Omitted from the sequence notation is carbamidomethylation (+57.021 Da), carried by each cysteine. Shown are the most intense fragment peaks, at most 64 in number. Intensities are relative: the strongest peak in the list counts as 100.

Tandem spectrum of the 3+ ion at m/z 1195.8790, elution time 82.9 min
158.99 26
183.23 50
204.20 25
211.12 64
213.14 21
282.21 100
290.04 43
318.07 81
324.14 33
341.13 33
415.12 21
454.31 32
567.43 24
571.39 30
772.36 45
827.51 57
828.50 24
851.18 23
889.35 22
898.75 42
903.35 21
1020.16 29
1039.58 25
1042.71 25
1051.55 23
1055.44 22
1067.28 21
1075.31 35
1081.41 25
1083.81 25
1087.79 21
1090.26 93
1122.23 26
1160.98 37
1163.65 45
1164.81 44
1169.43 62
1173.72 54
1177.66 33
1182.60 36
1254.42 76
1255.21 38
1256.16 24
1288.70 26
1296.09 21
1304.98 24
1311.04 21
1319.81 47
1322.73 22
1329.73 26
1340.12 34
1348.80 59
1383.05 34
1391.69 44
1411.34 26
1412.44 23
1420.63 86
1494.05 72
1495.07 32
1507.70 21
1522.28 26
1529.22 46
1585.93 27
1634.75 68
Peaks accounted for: y2+ +GK 204.20, y3+ +H 341.13, y4+ +L 454.31, y5+ +L 567.43, y7+ +PY 827.51, y8+ +A 898.75, y10+ +FQ 1173.72, y11+ +D 1288.70, y18++ 1075.31, y20++ +GM 1169.43, y22++ +GL 1254.42, y24++ +GM 1348.80, y26++ +GS 1420.63, y27++ +F 1494.05, y28+++ +A 1020.16, y30++ +PL 1634.75, y30+++ 1090.26, b2+ +MW 318.07, b3+ +P 415.12, b15+ 1507.70, b20++ 1081.41, y23-H2O++ 1311.04, a2+ 290.04, Imm-W 158.99, y7+ 13C 828.50
Best match: MWPLAFGSGMGLGMAYSN[+0.9840]CQHDFQAPYLLHGK [tentative]; MWPLAFGSGMGLGMAYSNCQ[+0.9840]HDFQAPYLLHGK [tentative]
Positional isomers that this scan does not fully resolve.
Neutral mass: 3584.615 Da

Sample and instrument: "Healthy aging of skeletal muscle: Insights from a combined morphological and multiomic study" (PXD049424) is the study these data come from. Taxonomy: Homo sapiens. Recorded for this sample: material: skeletal muscle biopsy; clinical group: healthy (no neuromuscular disorder); extract: whole tissue protein lysate, tryptic digest. The digestion used trypsin. MS2 spectra: HCD, acquired on Orbitrap Fusion Lumos. Fragment tolerance: 0.5 m/z.